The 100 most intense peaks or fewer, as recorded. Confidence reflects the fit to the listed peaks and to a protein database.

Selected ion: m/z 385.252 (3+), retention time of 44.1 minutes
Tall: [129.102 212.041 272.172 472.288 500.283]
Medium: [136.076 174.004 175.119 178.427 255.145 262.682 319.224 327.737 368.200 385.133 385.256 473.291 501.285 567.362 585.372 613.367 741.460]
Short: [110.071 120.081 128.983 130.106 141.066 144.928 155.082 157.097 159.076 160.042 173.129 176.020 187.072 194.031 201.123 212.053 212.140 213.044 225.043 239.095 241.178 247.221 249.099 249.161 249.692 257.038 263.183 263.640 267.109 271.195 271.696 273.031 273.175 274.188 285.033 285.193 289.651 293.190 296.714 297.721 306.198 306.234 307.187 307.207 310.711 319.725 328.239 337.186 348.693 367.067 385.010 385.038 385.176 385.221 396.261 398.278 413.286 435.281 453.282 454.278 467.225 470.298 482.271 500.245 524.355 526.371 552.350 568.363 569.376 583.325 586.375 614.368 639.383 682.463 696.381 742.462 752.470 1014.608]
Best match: (+43.01)-KIKGVISIPR (prob. 55%)
Precursor neutral mass: 1152.734 Da
Peak annotations: {"472.288": "y4", "272.172": "y2", "567.362": "y5-H2O", "255.145": "y2-NH3", "473.291": "y4 isotope", "175.119": "y1", "585.372": "y5", "741.460": "y7", "552.350": "b5-NH3", "396.261": "b3-NH3", "569.376": "b5", "398.278": "IKGV internal", "273.175": "y2 isotope", "285.193": "b2", "454.278": "y4-H2O", "435.281": "y8^2+", "568.363": "y5-H2O isotope", "742.462": "y7 isotope", "586.375": "y5 isotope", "752.470": "b7-NH3", "413.286": "b3", "453.282": "b4-NH3", "682.463": "b6", "293.190": "y5^2+"}

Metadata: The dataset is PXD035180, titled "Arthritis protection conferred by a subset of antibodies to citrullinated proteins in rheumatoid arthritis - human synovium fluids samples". Sample source (organism): Homo sapiens. Peptides were produced with trypsin as the protease. The instrument was Orbitrap Fusion Lumos, and the fragmentation method was HCD.